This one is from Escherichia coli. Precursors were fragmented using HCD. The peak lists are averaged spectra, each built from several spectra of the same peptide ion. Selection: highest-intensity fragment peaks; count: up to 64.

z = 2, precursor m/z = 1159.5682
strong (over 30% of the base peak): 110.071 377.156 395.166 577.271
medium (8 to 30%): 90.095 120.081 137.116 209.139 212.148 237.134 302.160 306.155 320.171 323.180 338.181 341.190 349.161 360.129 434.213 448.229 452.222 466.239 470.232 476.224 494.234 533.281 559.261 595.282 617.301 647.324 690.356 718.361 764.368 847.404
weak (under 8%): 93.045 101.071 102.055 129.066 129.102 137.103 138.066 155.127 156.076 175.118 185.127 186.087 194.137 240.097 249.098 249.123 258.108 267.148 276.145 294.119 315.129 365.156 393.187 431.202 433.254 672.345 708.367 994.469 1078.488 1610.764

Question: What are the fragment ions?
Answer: 155.127 [y1]; 212.148 [y2]; 341.190 [y3]; 470.232 [y4]; 617.301 [y5]; 764.368 [y6]; 1078.488 [y9]; 1610.764 [y14]; 258.108 [b2]; 395.166 [b3]; 494.234 [b4]; 595.282 [b5]; 708.367 [b6]; 137.116 [y1-H2O]; 194.137 [y2-H2O]; 323.180 [y3-H2O]; 452.222 [y4-H2O]; 240.097 [b2-H2O]; 377.156 [b3-H2O]; 476.224 [b4-H2O]; 577.271 [b5-H2O]; 690.356 [b6-H2O]; 102.055 [a1]; 466.239 [a4]; 186.087 [int NA]; 209.139 [int HV-CO]; 237.134 [int HV]; 306.155 [int PAH]; 315.129 [int NAE]; 320.171 [int HVT-H2O]; 338.181 [int HVT]; 434.213 [int PAHQ]; 533.281 [int PAHQV]; 647.324 [int PAHQVN]; 101.071 [Imm-Q]; 110.071 [Imm-H]; 120.081 [Imm-F]

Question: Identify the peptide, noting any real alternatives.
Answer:
1. EQHVTIPAHQVNAEFFEEGK(+8)	almost certain

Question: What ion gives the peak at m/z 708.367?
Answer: The peak at m/z 708.367 is assigned to b6, which represents the first 6 residues (EQHVTI), charge 1+.